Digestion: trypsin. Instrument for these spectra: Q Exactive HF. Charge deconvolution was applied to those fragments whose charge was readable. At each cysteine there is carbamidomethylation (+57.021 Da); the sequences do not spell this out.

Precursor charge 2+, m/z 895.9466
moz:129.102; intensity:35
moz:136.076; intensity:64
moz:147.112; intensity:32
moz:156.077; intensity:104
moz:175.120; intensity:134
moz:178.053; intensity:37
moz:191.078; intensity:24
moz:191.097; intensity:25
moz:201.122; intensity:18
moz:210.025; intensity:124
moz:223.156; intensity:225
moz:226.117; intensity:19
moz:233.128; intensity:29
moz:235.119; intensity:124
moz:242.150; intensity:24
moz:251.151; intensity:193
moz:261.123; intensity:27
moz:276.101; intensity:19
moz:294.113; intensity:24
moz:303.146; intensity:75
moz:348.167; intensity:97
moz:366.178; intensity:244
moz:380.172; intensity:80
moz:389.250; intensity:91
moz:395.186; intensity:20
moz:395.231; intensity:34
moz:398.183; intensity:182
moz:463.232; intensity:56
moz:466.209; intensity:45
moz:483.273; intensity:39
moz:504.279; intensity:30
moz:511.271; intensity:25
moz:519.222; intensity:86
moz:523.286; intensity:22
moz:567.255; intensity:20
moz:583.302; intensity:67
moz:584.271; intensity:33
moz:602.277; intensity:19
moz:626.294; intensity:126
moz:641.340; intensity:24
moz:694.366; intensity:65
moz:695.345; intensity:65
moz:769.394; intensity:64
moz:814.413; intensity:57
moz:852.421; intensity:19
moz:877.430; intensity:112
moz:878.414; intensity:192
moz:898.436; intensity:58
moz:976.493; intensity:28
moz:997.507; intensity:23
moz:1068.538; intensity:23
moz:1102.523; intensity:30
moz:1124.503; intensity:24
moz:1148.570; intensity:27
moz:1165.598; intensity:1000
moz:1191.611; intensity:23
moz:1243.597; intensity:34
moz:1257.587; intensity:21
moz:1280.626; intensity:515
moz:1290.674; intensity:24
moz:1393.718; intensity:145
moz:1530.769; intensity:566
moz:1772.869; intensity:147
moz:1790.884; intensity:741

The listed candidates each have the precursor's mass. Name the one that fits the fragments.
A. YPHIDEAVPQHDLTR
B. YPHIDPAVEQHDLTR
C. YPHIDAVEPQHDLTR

Result: B, YPHIDPAVEQHDLTR.

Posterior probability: 99%
Peaks accounted for: {"175.120": "y1", "389.250": "y3", "504.279": "y4", "641.340": "y5", "769.394": "y6", "898.436": "y7", "997.507": "y8", "1068.538": "y9", "1165.598": "y10", "583.302": "y10^2", "1280.626": "y11", "1393.718": "y12", "1530.769": "y13", "814.413": "y14^2", "261.123": "b2", "398.183": "b3", "511.271": "b4", "626.294": "b5", "1148.570": "y10-NH3", "380.172": "b3-H2O", "233.128": "a2", "483.273": "a4", "1790.884": "prec", "223.156": "internal HI-CO", "235.119": "internal PH", "251.151": "internal HI", "366.178": "internal HID", "463.232": "internal PHID", "136.076": "imm(Y)"}